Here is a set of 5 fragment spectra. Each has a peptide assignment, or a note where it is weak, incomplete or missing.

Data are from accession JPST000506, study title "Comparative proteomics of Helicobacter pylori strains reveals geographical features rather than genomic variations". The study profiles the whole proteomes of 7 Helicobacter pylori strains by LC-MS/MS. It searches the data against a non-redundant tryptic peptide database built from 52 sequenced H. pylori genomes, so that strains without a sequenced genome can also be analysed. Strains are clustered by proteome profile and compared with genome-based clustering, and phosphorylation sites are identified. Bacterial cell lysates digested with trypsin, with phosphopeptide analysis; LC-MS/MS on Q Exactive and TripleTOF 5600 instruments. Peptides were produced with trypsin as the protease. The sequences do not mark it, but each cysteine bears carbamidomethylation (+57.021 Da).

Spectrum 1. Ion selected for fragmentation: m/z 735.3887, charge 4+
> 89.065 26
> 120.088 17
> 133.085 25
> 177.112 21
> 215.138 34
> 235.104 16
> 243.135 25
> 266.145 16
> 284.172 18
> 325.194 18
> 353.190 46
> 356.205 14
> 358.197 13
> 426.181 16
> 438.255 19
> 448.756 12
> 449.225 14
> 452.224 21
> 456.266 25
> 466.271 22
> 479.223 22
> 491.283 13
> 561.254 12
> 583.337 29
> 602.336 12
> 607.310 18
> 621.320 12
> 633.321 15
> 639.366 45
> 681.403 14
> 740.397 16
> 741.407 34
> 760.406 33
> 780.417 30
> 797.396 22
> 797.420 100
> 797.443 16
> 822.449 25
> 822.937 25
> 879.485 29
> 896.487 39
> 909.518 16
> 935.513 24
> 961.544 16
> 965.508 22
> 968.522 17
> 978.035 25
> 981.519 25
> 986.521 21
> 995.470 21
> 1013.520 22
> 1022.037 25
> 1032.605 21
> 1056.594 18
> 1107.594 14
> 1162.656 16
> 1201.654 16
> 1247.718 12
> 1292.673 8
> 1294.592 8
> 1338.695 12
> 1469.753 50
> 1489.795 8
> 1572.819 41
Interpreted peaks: y2 +HK at 284.172; y6 at 639.366; y7 +T at 740.397; y8 +G at 797.420; y9 +V at 896.487; y9++ at 448.756; b4 at 466.271; b13 at 1572.819; b14++ +A at 822.449; b18++ at 986.521; b19++ +A at 1022.037; b25++ at 1292.673; y4-NH3 at 452.224; y9-NH3 at 879.485; y12-H2O at 1107.594; b18-NH3++ at 978.035; b19-NH3++ at 1013.520; a3 at 325.194
Leading candidate: (pyro)-QQILESLEHLRELAIGGTAVGTGLNAHK - probable
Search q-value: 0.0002
Protein: Fumarate hydratase class II (fumC, O25883)
Position in protein: 212-239
Order not fixed by the main ion series: Q1-L4, E5-L13, I15-T18, G23-N25, H27-K28

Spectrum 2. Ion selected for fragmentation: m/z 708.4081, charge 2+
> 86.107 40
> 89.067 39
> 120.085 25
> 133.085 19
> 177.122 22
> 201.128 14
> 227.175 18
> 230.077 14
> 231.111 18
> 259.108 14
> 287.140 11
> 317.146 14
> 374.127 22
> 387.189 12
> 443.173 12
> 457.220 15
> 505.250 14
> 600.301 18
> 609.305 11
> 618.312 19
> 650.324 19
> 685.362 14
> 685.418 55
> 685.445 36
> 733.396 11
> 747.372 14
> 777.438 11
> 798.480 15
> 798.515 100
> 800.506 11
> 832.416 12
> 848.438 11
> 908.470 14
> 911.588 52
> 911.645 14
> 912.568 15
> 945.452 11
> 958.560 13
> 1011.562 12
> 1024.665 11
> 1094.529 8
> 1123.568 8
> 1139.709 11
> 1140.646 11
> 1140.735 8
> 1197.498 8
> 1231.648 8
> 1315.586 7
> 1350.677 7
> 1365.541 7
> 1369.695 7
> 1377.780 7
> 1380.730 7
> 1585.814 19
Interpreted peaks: y6 at 685.445; y7 +I at 798.515; y8 +L at 911.588; y9 +I at 1024.665; y10 +D at 1139.709; b5 at 618.312; b2-H2O at 259.108; b3-H2O at 374.127; b5-H2O at 600.301
Leading candidate: EFDILIGINLLR - probable
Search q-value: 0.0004
Protein: UvrABC system protein B (uvrB, P94846)
Position in protein: 498-509
Order not fixed by the main ion series: E1-F2, G7-R12

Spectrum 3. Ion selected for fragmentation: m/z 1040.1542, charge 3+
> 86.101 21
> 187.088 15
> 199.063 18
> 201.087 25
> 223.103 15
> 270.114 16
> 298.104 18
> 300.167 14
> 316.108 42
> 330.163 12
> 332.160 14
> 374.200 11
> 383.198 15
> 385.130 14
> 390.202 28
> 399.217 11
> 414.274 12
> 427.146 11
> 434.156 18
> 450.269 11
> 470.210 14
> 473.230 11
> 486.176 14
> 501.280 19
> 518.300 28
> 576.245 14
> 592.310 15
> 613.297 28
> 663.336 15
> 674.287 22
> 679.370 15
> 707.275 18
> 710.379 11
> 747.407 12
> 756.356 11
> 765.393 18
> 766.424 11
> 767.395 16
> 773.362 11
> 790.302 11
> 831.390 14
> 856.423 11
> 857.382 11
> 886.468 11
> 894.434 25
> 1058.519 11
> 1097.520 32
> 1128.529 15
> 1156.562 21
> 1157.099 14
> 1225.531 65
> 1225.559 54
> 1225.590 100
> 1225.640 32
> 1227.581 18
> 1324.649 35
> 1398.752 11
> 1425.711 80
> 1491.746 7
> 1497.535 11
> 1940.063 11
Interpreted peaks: y4 at 518.300; y7 +FND at 894.434; y9 +AY at 1128.529; y10 +P at 1225.590; y10++ at 613.297; y11 +V at 1324.649; y12 +T at 1425.711; b3 +EDA at 316.108; y4-NH3 at 501.280; b3-H2O at 298.104; b4-H2O at 427.146; internal VTE at 330.163
Leading candidate: EDAESYLGESVTEAVITVPAYFNDSQRK - probable
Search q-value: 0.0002
Protein: Chaperone protein DnaK (dnaK, P55994)
Position in protein: 124-151
Order not fixed by the main ion series: E1-A3, E4-I16, A20-Y21, F22-D24, S25-K28

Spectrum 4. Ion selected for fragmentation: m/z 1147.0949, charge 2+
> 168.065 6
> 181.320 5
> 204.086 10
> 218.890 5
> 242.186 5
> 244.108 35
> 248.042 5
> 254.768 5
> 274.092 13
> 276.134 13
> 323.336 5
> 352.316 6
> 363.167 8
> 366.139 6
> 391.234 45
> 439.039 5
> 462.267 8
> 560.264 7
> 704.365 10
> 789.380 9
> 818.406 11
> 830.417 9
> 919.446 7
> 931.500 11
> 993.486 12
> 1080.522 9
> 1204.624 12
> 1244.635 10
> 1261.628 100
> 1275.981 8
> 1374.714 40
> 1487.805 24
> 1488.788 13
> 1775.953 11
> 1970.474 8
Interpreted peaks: y3 +PFK at 391.234; y4 +A at 462.267; y6 +NQ at 704.365; y7 +N at 818.406; y8 +L at 931.500; y10 +CI at 1204.624; y11 +G at 1261.628; y12 +I at 1374.714; y13 +L at 1487.805; b2 +GW at 244.108; internal FQ at 276.134; internal FQS at 363.167
Leading candidate: GWFQSSLLIGCILNNQAPFK - possible or GWFQSSLLLGCILNNQAPFK - possible
Mass alone cannot separate the I and L versions.

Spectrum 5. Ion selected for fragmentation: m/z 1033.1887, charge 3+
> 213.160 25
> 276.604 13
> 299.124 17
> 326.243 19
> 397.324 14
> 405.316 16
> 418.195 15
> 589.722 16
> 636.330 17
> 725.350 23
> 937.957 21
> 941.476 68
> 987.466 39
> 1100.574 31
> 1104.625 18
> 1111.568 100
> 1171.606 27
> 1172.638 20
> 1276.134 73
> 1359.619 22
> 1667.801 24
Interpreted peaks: y5 at 636.330; y8 +FSA at 941.476; y10 +GI at 1111.568; y17 at 1667.801; b6 at 725.350; b8 +YV at 987.466; b9 +I at 1100.574; b10 +A at 1171.606; internal VI at 213.160
Leading candidate: ENRLPDYVIACVGGGSNAIGIFSAFLNDK - possible